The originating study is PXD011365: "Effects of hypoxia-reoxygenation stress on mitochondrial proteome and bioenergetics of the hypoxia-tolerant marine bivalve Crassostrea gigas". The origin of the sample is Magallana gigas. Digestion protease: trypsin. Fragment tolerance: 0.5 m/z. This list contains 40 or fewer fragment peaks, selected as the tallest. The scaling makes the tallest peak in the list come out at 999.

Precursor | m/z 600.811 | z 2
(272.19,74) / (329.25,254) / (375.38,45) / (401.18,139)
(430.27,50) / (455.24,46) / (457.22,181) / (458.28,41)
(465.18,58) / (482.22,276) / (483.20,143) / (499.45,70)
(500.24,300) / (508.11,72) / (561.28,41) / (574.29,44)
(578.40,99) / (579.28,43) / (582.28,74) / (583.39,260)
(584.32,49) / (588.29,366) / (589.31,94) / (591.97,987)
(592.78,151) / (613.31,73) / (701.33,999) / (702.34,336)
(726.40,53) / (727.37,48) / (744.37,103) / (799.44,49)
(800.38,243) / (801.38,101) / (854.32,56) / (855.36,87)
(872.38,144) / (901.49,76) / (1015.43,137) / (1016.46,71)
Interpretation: GQNTVLMQGPR
Estimated probability: 99%
Mods: none
Backbone bonds with an ion: 6 of 10
Order taken from the database: G1-Q2, N3-T4, G9-R11
Peak identities: 701.33 y6 | 591.97 parent-H2O 2+ | 588.29 y5 | 702.34 y6 isotope | 500.24 b5 | 482.22 b5-H2O | 329.25 y3 | 800.38 y7 | 457.22 y4 | 872.38 b8 | 401.18 b4 | 1015.43 y9 | 744.37 b7 | 801.38 y7 isotope | 589.31 y5 isotope | 855.36 b8-NH3 | 613.31 b6 | 1016.46 y9 isotope | 854.32 b8-H2O | 726.40 b7-H2O | 458.28 y4 isotope